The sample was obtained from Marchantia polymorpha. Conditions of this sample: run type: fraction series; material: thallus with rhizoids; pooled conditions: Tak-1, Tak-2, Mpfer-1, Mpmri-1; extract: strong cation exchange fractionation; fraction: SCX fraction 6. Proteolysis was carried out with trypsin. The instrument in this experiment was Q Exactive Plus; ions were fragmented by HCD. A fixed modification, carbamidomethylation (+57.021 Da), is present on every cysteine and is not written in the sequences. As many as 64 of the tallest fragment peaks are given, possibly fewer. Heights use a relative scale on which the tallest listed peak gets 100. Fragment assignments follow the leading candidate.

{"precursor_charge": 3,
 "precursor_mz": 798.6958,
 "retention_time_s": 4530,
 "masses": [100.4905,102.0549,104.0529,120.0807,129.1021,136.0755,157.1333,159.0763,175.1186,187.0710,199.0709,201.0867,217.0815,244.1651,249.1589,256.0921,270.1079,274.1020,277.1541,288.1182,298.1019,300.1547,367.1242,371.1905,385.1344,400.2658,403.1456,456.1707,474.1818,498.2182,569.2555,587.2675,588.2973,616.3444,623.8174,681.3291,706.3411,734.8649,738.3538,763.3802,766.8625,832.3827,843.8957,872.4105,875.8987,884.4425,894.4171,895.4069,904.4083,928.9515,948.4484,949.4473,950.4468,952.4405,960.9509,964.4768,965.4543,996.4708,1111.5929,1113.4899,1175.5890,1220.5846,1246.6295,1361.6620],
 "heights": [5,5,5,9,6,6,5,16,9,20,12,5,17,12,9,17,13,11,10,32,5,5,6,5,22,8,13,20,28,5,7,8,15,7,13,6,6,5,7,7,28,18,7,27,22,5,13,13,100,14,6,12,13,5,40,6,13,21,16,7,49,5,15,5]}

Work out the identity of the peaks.
244.1651 → y2 +PK
400.2658 → y3 +R
616.3444 → y5 +SE
763.3802 → y6 +M(ox)
894.4171 → y7 +M
965.4543 → y8 +A
1175.5890 → y10 +PL
588.2973 → y10^2+
1246.6295 → y11 +A
623.8174 → y11^2+
1361.6620 → y12 +D
681.3291 → y12^2+
738.3538 → y13^2+ +N
766.8625 → y14^2+ +G
832.3827 → y15^2+ +M
875.8987 → y16^2+ +S
904.4083 → y17^2+ +G
960.9509 → y18^2+ +L
996.4708 → y19^2+ +A
187.0710 → b2 +DA
274.1020 → b3 +S
403.1456 → b4 +E
474.1818 → b5 +A
587.2675 → b6 +L
129.1021 → y1-H2O
1111.5929 → y10-CH4SO
734.8649 → y14-CH4SO^2+
843.8957 → y16-CH4SO^2+
872.4105 → y17-CH4SO^2+
895.4069 → y17-H2O^2+
928.9515 → y18-CH4SO^2+
952.4405 → y18-NH3^2+
964.4768 → y19-CH4SO^2+
256.0921 → b3-H2O
385.1344 → b4-H2O
456.1707 → b5-H2O
569.2555 → b6-H2O
159.0763 → a2
199.0709 → internal SE-H2O
201.0867 → internal EA
217.0815 → internal SE
270.1079 → internal ASE-H2O
288.1182 → internal ASE
371.1905 → internal EALG
102.0549 → imm E
104.0529 → imm M

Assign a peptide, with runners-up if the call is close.
DASEALGSMGNDAPLAMM(ox)SERPK, probable

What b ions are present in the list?
b2, b3, b4, b5 and b6.